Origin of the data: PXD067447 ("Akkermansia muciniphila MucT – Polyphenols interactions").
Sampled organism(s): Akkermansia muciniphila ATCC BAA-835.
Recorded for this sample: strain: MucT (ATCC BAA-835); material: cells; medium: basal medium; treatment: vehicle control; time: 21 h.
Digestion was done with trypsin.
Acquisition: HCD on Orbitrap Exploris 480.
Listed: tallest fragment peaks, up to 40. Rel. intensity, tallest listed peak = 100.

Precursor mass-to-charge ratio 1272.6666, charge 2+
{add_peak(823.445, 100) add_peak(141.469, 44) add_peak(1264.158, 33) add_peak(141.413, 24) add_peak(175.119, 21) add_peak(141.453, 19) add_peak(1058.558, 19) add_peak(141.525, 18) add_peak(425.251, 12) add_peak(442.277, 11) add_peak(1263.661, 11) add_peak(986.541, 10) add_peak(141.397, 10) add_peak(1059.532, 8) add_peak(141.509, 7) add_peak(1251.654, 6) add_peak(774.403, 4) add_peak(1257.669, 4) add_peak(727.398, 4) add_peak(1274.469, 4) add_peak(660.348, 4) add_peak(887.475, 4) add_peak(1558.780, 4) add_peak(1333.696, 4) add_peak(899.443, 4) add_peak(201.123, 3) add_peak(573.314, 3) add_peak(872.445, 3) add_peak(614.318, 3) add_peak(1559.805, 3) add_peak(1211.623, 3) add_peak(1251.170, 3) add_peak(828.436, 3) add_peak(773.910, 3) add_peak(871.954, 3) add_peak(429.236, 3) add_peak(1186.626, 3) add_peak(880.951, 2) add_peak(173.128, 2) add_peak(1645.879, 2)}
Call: SIVEANIGDVGRFAEVLNSMPAVR, high
Chemical formula: C110H182N32O35S | Theoretical neutral mass: 2543.3166 Da | Backbone bonds with an ion: 16 of 23 | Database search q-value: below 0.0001 | Source protein: GreA/GreB family elongation factor (Amuc_0531, B2UNZ9) | Location: 255-278 | Taxon: Akkermansia muciniphila | Measured neutral mass: 2543.319 Da | Residues the ladder does not order: S1-I2, V3-E4, A5-N6, G11-R12, A14-E15, P21-V23
Fragment ions: a2 173.128 | y1 175.119 | b2 201.123 | y4-17 425.251 | b4 429.236 | y4 442.277 | y5 573.314 | b6 614.318 | y6 660.348 | b7 727.398 | y14^2 773.910 | y7 774.403 | y15^2 823.445 | y16-18^2 871.954 | y16-17^2 872.445 | y16^2 880.951 | y8 887.475 | b9 899.443 | y9 986.541 | y20^2 1058.558 | y11 1186.626 | b12 1211.623 | p-18^2 1263.661 | p-17^2 1264.158 | y12 1333.696 | b15 1558.780 | y15 1645.879